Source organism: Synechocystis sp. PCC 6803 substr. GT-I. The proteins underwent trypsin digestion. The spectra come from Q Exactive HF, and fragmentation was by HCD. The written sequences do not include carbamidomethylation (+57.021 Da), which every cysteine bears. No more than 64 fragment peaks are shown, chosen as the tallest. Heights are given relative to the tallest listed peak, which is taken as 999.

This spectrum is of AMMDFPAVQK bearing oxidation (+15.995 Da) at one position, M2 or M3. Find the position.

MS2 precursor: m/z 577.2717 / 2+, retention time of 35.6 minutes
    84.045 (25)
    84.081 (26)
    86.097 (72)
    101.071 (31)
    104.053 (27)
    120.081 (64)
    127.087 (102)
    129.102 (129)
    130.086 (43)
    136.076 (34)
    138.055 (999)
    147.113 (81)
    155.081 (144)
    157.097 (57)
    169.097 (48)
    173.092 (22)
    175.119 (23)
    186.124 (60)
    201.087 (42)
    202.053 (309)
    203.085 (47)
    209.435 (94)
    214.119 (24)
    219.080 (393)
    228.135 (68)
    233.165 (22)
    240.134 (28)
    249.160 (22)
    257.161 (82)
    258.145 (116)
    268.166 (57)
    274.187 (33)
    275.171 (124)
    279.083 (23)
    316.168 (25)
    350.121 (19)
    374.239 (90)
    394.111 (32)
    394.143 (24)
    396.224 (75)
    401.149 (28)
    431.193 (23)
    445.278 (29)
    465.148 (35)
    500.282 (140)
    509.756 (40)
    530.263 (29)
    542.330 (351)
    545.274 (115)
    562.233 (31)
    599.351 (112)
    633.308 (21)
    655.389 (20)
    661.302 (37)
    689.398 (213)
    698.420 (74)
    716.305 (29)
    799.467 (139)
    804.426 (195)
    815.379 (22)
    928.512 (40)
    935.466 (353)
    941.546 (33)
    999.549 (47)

AM[Oxidation]MDFPAVQK, with M2 as the site. Compatible with b2 at 219.080 and y8 at 935.466: M2. Not compatible: M3.

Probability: 99%
Fragment assignments:
immonium Q-NH3 84.05
immonium K-NH3 84.08
immonium Q 101.07
immonium M 104.05
immonium F 120.08
y1-H2O 129.10
y1-NH3 130.09
y1 147.11
b2-CH4SO 155.08
b2 219.08
y2-H2O 257.16
y2-NH3 258.15
internal-PAV 268.17
y2 275.17
internal-FPA 316.17
b3 350.12
y3 374.24
internal-M[Oxidation]MD 394.11
internal-MDF 394.14
internal-PAVQ 396.22
b4-CH4SO 401.15
internal-DFPA 431.19
y4 445.28
b4 465.15
y5 542.33
prec-CH4SO²⁺ 545.27
y6 689.40
b7-CH4SO 716.31
y7 804.43
b8-CH4SO 815.38
y8 935.47